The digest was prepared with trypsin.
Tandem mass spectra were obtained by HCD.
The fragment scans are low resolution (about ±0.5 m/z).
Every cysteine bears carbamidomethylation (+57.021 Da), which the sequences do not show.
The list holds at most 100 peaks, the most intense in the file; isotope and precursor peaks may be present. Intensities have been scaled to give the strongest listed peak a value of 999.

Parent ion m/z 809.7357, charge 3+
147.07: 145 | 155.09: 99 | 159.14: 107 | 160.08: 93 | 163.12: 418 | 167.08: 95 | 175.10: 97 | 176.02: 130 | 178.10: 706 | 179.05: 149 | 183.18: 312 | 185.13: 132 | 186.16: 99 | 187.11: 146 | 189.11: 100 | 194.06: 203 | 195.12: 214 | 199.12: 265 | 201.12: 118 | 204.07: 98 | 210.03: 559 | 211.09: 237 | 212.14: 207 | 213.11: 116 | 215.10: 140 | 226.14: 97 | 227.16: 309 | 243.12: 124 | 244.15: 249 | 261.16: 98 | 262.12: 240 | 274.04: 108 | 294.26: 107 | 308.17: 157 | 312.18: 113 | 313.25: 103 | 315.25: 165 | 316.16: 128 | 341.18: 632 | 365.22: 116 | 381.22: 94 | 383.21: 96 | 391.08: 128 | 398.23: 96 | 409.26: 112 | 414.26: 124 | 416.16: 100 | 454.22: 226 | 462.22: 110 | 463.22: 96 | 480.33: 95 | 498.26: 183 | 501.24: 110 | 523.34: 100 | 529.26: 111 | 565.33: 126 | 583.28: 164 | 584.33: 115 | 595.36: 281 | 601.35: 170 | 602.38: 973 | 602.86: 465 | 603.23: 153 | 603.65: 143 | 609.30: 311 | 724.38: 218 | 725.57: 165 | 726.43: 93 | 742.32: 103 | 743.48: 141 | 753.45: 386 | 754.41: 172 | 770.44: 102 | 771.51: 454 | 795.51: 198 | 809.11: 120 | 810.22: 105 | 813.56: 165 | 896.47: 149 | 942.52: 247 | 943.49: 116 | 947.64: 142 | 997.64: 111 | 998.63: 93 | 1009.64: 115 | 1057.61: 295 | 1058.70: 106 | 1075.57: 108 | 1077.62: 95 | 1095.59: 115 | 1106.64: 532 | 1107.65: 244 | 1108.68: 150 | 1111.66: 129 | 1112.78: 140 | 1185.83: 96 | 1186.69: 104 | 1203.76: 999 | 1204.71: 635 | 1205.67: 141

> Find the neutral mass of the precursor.
Computed: 2426.185 Da. Method: (m/z − 1.00728) × 3.

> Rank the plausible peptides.
EIDKDAVPENLPPLTADFAEDK
Match probability: 99%
Alternative assignments: none in contention

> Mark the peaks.
147.07 y1 | 243.12 b2 | 262.12 y2 | 391.08 y3 | 462.22 y4 | 601.35 b5 | 602.38 y11^2 | 609.30 y5 | 724.38 y6 | 753.45 b7-H2O | 754.41 b7-H2O M+1 | 771.51 b7 | 795.51 y7 | 896.47 y8 | 997.64 b9 | 1009.64 y9 | 1106.64 y10 | 1107.65 y10 M+1 | 1111.66 b10 | 1203.76 y11 | 1204.71 y11 M+1